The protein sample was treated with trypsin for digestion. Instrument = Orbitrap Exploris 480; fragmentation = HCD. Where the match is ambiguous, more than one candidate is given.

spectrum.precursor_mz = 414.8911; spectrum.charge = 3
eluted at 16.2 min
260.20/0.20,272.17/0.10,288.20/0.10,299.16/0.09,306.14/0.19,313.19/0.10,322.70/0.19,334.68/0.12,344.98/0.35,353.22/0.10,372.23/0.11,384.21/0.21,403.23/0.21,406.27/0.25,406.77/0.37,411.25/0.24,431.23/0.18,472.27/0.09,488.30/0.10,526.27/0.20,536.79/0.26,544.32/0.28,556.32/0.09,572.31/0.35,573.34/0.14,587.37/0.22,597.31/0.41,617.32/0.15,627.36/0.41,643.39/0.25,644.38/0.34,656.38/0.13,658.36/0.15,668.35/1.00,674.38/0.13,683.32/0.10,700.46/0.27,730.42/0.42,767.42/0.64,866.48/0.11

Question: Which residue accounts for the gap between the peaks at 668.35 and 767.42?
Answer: The residue matching the gap of 99.07 is valine (V), residue mass 99.07.

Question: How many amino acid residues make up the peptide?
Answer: Its length is 12 residues.

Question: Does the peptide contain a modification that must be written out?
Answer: None.

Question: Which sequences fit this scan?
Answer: AYAAVVAADVHR
Estimated confidence: 99%

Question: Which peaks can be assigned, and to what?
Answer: 668.35 is y6 | 767.42 is y7 | 597.31 is y5 | 411.25 is y3 | 384.21 is y7 2+ | 526.27 is y4 | 306.14 is b3 | 334.68 is y6 2+ | 866.48 is y8 | 299.16 is y5 2+

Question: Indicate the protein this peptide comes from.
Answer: Imelysin-like domain-containing protein (MXAN_5025, Q1D2E3), residues 237 to 248.

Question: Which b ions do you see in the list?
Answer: b3.

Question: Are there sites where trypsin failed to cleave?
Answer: No missed cleavages.

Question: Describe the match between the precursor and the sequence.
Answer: The calculated m/z comes out at 414.8912, for an error of -0.2 ppm.